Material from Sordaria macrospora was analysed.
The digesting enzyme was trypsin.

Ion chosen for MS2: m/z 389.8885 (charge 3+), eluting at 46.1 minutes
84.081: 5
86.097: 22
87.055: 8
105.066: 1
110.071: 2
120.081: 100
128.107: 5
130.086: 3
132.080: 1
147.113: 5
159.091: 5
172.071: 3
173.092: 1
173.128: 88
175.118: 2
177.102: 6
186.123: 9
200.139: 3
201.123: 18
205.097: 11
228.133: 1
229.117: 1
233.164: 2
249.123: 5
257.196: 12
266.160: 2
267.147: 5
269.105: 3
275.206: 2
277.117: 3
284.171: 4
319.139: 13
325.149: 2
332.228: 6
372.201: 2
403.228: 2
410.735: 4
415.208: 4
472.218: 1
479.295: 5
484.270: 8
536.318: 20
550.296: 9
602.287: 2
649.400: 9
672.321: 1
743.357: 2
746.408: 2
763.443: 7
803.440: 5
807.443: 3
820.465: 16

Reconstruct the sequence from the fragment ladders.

Precursor at m/z 389.8885 and 3+, hence neutral mass 1166.644 Da.

y series | from C-terminus | start H2O + H+ (19.018):
y1 147.113: +128.095 = K
y2 275.206: +128.093 = K
y3 332.228: +57.022 = G
y4 479.295: +147.067 = F
y5 536.318: +57.023 = G
y6 649.400: +113.082 = L/I
y7 763.443: +114.043 = N
y8 820.465: +57.022 = G
Subtracting the last y ion from MH+: 347.19 = a gap, left open

These singly charged ions give only part of the sequence: [347.19 Da]GNLGFGKK. Read L as L or I.

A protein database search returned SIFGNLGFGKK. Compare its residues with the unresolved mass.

347.19 = SIF (calculated 347.185)
Its calculated mass is 1166.645 Da, and the precursor gives 1166.644.

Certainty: 99%
Peak labels: y1 +K 147.11, y2 +K 275.21, y3 +G 332.23, y4 +F 479.30, y5 +G 536.32, y6 +L 649.40, y7 +N 763.44, y8 +G 820.47, y8^2+ 410.74, y9^2+ +F 484.27, b2 +SI 201.12, y1-NH3 130.09, y2-H2O 257.20, y8-NH3 803.44, a2 173.13, internal GN 172.07, internal FG-CO 177.10, internal GK 186.12, internal NL-CO 200.14, internal FG 205.10, internal NL 228.13, internal FGN 319.14, imm(K-NH3) 84.08, imm(L/I) 86.10, imm(N) 87.06, imm(F) 120.08